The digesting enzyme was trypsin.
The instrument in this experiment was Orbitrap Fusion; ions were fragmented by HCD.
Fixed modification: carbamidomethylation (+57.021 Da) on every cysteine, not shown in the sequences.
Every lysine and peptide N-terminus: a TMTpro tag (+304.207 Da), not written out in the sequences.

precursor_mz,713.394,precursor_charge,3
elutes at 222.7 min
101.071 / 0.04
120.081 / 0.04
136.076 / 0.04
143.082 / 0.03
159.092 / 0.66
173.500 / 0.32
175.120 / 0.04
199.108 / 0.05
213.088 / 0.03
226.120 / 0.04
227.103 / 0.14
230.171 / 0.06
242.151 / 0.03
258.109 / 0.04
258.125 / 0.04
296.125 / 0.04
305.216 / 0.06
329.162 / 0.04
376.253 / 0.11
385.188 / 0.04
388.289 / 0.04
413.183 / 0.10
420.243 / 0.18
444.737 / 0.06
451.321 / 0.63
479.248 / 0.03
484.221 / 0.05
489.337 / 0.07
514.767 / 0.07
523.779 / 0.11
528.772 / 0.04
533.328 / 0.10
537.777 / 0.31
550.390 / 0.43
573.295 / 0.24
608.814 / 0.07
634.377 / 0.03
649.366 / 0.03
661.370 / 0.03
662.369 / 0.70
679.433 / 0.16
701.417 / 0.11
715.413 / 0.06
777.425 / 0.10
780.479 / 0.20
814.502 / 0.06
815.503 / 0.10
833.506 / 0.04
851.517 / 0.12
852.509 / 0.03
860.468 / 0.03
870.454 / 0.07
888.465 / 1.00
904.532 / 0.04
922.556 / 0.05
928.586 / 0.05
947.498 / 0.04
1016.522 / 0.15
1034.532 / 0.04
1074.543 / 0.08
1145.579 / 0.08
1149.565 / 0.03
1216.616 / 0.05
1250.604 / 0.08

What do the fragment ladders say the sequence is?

The neutral mass is 2137.160 Da for the 3+ precursor at m/z 713.394.

y series, C-terminal residue first, counted from water plus a proton (19.018):
y1 451.321: +432.303 = K(+304.21)
y2 550.390: +99.069 = V
y3 679.433: +129.043 = E
y4 780.479: +101.046 = T
y5 851.517: +71.038 = A
y6 922.556: +71.039 = A
Whole peptide (MH+) minus the last y ion: 1215.61 = an unread stretch

Beginning at a proton (1.007), read the b ions from the N-terminus:
b1 420.243: +419.236 = maybe D, after taking off the terminal +304.21
b2 533.328: +113.085 = L/I
b3 662.369: +129.041 = E
b5 888.465: +226.096 = possibly E + P (order not shown)
b6 1074.543: +186.078 = W
b7 1145.579: +71.036 = A
b8 1216.616: +71.037 = A

Combined: [419.236]LE[226.096]WAAAATEVK. These steps give only the mass of each gap. Each L may be isoleucine.

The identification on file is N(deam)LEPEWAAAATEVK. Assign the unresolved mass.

419.236: (tmtpro)-N(deam), 419.234 by calculation
226.096: PE, 226.095 by calculation
Total: 2137.155 Da calculated, 2137.160 Da from the precursor.

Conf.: very high, 99%
Peak assignments: 888.465 is b5, 662.369 is b3, 159.092 is imm(W), 451.321 is y1, 550.390 is y2, 780.479 is y4, 420.243 is b1, 679.433 is y3, 227.103 is EP internal, 851.517 is y5, 533.328 is b2, 413.183 is PEW internal, 1074.543 is b6, 1145.579 is b7, 870.454 is b5-H2O, 305.216 is intact tag, 1216.616 is b8, 922.556 is y6, 199.108 is EP-CO internal, 484.221 is PEWA internal, 258.125 is WA internal, 833.506 is y5-H2O, 329.162 is WAA internal, 143.082 is AA internal, 634.377 is a3, 860.468 is a5